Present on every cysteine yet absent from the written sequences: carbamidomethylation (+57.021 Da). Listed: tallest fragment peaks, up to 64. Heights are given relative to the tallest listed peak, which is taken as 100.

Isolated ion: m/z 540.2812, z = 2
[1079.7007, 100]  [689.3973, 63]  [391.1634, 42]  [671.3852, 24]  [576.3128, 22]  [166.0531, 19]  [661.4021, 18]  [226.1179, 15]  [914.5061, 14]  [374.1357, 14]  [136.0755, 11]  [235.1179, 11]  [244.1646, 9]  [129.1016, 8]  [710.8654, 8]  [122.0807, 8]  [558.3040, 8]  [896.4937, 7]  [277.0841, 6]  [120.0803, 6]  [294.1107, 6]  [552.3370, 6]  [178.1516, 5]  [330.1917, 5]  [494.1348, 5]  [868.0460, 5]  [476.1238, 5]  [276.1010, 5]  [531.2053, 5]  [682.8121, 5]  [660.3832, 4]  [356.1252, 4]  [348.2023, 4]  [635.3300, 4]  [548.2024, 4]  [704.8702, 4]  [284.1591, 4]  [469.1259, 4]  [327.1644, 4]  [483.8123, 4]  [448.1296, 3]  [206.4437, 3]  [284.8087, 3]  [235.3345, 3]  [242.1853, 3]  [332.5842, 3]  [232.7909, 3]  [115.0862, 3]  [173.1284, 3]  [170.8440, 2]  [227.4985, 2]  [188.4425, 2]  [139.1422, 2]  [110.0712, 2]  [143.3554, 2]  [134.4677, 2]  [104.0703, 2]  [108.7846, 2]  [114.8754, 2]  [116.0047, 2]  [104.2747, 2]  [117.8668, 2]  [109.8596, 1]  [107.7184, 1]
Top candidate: HPILDIPQM[Oxidation] (firm, 99%)
PTMs: oxidation on M9 | Molecular formula: C48H78N12O14S | Calculated monoisotopic mass: 1078.5481 Da | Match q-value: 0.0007 | Taxon: Homo sapiens | Measured neutral mass: 1078.548 Da | Order not shown by the fragments: H1-P2, L4-D5
Identified fragments: 110.0712 is Imm-H, 166.0531 is y1, 226.1179 is int PQ, 235.1179 is b2, 276.1010 is y2-18, 277.0841 is y2-17, 294.1107 is y2, 327.1644 is y3-64, 330.1917 is b3-18, 348.2023 is b3, 374.1357 is y3-17, 391.1634 is y3, 552.3370 is int PILDI, 558.3040 is b5-18, 576.3128 is b5, 661.4021 is a6, 671.3852 is b6-18, 689.3973 is b6, 896.4937 is b8-18, 914.5061 is b8

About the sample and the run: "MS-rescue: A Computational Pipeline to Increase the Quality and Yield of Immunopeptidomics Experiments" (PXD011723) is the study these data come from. Sample: Homo sapiens. No protease was added before measurement. Mass spectrometer used: Orbitrap Fusion Lumos.